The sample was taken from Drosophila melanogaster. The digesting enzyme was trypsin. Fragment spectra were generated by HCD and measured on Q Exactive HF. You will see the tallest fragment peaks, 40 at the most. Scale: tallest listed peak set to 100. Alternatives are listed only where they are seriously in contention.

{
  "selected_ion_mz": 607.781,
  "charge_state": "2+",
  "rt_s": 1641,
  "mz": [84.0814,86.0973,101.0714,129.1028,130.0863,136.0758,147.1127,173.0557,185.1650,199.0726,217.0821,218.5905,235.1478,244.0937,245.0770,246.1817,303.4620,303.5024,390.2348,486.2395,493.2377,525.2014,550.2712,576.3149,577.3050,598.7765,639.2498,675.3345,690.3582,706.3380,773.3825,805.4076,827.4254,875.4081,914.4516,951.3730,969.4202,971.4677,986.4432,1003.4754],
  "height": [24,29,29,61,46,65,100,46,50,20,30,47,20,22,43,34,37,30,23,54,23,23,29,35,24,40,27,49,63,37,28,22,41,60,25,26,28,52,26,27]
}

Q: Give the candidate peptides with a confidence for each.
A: DGAGSHNWGSVK (prob. 99%)

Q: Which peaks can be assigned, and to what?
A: y1 at 147.1127; y6 at 690.3582; y1-H2O at 129.1028; y9(2+) at 486.2395; y9 at 971.4677; b2 at 173.0557; y1-NH3 at 130.0863; y7 at 827.4254; prec-H2O(2+) at 598.7765; y5 at 576.3149; y2 at 246.1817; y11(2+) at 550.2712; b7 at 639.2498; b10-H2O at 951.3730; y8 at 914.4516; K-NH3 immonium at 84.0814; b6 at 525.2014; y4 at 390.2348; b3 at 244.0937

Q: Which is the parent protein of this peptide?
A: LD07162p (vig, Q9V426), residues 239 to 250.

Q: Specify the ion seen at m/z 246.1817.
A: That peak, m/z 246.1817, is y2: the last 2 residues (VK), charge 1+.